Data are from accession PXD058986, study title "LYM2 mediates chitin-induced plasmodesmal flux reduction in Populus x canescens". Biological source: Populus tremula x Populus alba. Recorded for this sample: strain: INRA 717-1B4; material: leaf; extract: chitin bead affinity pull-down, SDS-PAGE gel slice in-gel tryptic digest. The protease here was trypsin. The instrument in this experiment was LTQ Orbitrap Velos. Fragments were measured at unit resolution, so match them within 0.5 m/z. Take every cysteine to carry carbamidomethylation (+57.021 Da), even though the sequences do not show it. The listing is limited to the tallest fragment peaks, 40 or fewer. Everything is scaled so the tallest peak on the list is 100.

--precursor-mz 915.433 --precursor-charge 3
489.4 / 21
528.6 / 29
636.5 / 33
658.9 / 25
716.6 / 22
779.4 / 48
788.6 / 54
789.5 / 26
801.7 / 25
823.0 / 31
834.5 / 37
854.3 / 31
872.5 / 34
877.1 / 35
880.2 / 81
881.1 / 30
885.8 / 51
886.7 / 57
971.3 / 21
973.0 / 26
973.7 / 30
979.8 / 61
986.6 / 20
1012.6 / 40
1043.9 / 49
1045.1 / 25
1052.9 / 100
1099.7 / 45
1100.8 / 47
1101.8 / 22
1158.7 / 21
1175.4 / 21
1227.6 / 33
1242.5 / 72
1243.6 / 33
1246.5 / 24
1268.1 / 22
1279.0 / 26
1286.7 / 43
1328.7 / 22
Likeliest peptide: VAEEVIFGQENVTTGASNDFM(+15.99)QVSR
ID confidence: fairly confident
PTMs: oxidation on M21; Calculated monoisotopic mass: 2743.2759 Da; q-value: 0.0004; Observed mass: 2743.277 Da
Ions assigned:
489.4 / 21 <y4>
528.6 / 29 <?>
636.5 / 33 <y5>
658.9 / 25 <?>
716.6 / 22 <?>
779.4 / 48 <?>
788.6 / 54 <b7>
789.5 / 26 <b7 13C>
801.7 / 25 <?>
823.0 / 31 <?>
834.5 / 37 <?>
854.3 / 31 <?>
872.5 / 34 <?>
877.1 / 35 <?>
880.2 / 81 <?>
881.1 / 30 <?>
885.8 / 51 <?>
886.7 / 57 <y16++>
971.3 / 21 <?>
973.0 / 26 <?>
973.7 / 30 <b9>
979.8 / 61 <?>
986.6 / 20 <?>
1012.6 / 40 <y8>
1043.9 / 49 <?>
1045.1 / 25 <?>
1052.9 / 100 <y19++>
1099.7 / 45 <y9>
1100.8 / 47 <?>
1101.8 / 22 <?>
1158.7 / 21 <y21++>
1175.4 / 21 <?>
1227.6 / 33 <y11>
1242.5 / 72 <b23++>
1243.6 / 33 <?>
1246.5 / 24 <?>
1268.1 / 22 <?>
1279.0 / 26 <?>
1286.7 / 43 <?>
1328.7 / 22 <y12>